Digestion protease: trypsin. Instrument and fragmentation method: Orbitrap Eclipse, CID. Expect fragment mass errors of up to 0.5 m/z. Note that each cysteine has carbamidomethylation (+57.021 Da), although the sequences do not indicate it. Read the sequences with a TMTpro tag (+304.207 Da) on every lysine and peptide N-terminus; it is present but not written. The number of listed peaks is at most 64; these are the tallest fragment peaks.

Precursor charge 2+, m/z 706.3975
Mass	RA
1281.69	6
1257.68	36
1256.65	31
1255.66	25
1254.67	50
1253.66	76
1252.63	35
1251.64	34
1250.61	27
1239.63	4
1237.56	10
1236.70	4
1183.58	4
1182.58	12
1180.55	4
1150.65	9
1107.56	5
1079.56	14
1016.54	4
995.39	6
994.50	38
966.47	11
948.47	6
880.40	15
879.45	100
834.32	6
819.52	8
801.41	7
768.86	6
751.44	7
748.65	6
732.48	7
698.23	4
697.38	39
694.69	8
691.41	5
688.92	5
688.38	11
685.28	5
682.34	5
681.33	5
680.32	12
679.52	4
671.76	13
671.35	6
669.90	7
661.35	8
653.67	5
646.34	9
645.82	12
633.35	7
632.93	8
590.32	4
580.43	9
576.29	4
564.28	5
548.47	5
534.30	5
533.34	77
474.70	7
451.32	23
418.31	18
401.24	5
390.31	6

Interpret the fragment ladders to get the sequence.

Neutral mass 1410.780 Da (precursor m/z 706.3975, 2+).

y ladder as read from the C-terminus, with water plus a proton (19.018) as the base:
y(n) 680.32: +661.30 = residues left unassigned
y(n) 751.44: +71.12 = A
y(n) 879.45: +128.01 = possibly Q, or A + G (order not shown)
y(n) 994.50: +115.05 = D
From the end of the y ladder to the whole peptide (MH+): 417.29 = L/I with the terminal +304.21

Reading from the N-terminal end, the b series starts at a proton (1.007):
b1 418.31: +417.30 = L/I with the terminal +304.21
b2 533.34: +115.03 = D
b3 590.32: +56.98 = G
b4 661.35: +71.03 = A
b5 732.48: +71.13 = A
b6 819.52: +87.04 = S
b7 966.47: +146.95 = F
b8 1079.56: +113.09 = L/I
b9 1150.65: +71.09 = A
b10 1237.56: +86.91 = S
Last b ion to whole peptide (MH+, less water): 156.22 = R

The peptide comes out as LDGAASFLASR, calculated mass 1410.779 Da. Telling L from I takes more than these masses.

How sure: 99%
Annotated peaks: 680.32 y6 | 751.44 y7 | 879.45 y9 | 994.50 y10 | 418.31 b1 | 533.34 b2 | 590.32 b3 | 661.35 b4 | 732.48 b5 | 819.52 b6 | 966.47 b7 | 1079.56 b8 | 1150.65 b9 | 1237.56 b10 | 576.29 y5-NH3 | 801.41 b6-H2O | 948.47 b7-H2O | 390.31 a1 | 633.35 a4 | 697.38 parent-H2O^2+ | 534.30 b2 13C | 681.33 y6 13C | 880.40 y9 13C | 995.39 y10 13C